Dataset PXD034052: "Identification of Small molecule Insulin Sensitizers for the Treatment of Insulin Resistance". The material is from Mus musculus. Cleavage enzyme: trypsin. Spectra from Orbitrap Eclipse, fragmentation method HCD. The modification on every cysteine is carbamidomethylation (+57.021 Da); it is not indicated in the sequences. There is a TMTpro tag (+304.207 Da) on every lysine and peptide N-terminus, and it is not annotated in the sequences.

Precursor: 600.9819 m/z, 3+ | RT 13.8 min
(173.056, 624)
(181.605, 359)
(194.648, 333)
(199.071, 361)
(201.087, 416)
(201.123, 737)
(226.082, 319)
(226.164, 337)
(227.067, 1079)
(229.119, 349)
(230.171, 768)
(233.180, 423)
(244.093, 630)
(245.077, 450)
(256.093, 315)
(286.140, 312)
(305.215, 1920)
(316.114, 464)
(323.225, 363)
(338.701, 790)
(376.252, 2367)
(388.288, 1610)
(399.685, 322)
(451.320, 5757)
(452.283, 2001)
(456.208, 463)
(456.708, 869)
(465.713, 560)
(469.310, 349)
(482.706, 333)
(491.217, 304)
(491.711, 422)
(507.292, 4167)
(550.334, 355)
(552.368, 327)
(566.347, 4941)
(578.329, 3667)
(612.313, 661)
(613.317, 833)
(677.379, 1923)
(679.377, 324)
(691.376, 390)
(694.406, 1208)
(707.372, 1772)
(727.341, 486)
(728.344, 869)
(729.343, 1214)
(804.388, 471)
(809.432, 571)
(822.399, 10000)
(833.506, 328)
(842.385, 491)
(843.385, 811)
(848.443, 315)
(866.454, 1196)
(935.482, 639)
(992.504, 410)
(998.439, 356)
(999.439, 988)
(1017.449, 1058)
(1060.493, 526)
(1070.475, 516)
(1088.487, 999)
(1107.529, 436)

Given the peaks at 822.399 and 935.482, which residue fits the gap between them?
Gap 113.083: leucine or isoleucine (L/I), residue mass 113.084.

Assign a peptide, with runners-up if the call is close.
AMAEDLGDQDK
Est. probability: 99%

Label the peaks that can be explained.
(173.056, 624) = internal GD
(181.605, 359) = unknown
(194.648, 333) = unknown
(199.071, 361) = unknown
(201.087, 416) = internal AE
(201.123, 737) = internal DL-CO
(226.082, 319) = unknown
(226.164, 337) = y1++
(227.067, 1079) = internal ED-H2O
(229.119, 349) = internal DL
(230.171, 768) = unknown
(233.180, 423) = unknown
(244.093, 630) = internal DQ
(245.077, 450) = internal ED
(256.093, 315) = unknown
(286.140, 312) = internal DLG
(305.215, 1920) = tag ion
(316.114, 464) = internal AED
(323.225, 363) = unknown
(338.701, 790) = y3-H2O++
(376.252, 2367) = b1+
(388.288, 1610) = unknown
(399.685, 322) = unknown
(451.320, 5757) = y1+
(452.283, 2001) = unknown
(456.208, 463) = unknown
(456.708, 869) = unknown
(465.713, 560) = unknown
(469.310, 349) = unknown
(482.706, 333) = unknown
(491.217, 304) = unknown
(491.711, 422) = unknown
(507.292, 4167) = b2+
(550.334, 355) = a3+
(552.368, 327) = unknown
(566.347, 4941) = y2+
(578.329, 3667) = b3+
(612.313, 661) = y8++
(613.317, 833) = unknown
(677.379, 1923) = y3-NH3+
(679.377, 324) = a4+
(691.376, 390) = unknown
(694.406, 1208) = y3+
(707.372, 1772) = b4+
(727.341, 486) = unknown
(728.344, 869) = unknown
(729.343, 1214) = unknown
(804.388, 471) = b5-H2O+
(809.432, 571) = y4+
(822.399, 10000) = b5+
(833.506, 328) = unknown
(842.385, 491) = unknown
(843.385, 811) = unknown
(848.443, 315) = y5-H2O+
(866.454, 1196) = y5+
(935.482, 639) = b6+
(992.504, 410) = b7+
(998.439, 356) = unknown
(999.439, 988) = unknown
(1017.449, 1058) = unknown
(1060.493, 526) = unknown
(1070.475, 516) = unknown
(1088.487, 999) = unknown
(1107.529, 436) = b8+